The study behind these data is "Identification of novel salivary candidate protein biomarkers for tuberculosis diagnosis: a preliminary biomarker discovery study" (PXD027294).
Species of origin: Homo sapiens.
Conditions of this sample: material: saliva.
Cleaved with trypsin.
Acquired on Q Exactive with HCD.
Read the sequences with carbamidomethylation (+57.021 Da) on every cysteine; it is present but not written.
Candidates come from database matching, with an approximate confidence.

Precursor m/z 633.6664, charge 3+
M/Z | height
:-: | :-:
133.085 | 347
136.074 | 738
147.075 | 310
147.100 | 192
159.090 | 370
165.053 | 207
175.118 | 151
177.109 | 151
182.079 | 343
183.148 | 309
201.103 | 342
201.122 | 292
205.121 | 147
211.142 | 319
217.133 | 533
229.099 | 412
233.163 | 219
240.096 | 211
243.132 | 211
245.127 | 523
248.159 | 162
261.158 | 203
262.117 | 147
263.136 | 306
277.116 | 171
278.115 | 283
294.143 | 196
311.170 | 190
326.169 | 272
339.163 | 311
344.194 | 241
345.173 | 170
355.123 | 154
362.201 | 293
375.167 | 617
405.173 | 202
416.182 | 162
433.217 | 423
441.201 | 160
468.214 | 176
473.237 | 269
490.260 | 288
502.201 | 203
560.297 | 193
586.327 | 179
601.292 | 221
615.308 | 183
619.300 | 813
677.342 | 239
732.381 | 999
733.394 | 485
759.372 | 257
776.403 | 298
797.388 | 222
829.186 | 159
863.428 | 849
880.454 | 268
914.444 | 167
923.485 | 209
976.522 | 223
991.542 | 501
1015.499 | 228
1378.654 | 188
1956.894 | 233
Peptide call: FNK(carb)PFVFLMIEQNTK (90%)
PTMs: carbamylation on K3
Molecular formula: C89H135N21O23S
Calculated mass: 1897.9760 Da
Precursor mass error: +0.7 ppm
Share of listed intensity explained: 32%
Bonds covered: 11 of 14
Taxon: Homo sapiens
Precursor neutral mass: 1897.977 Da
Order not shown by the fragments: F1-N2, P4-F5, T14-K15
Assigned peaks:
mz,ion
248.159,y2
262.117,b2
344.194,y3-H2O
345.173,y3-NH3
362.201,y3
433.217,b3
473.237,y4-NH3
490.260,y4
601.292,y5-H2O
619.300,y5
677.342,b5
732.381,y6
759.372,b6-NH3
776.403,b6
863.428,y7
923.485,b7
976.522,y8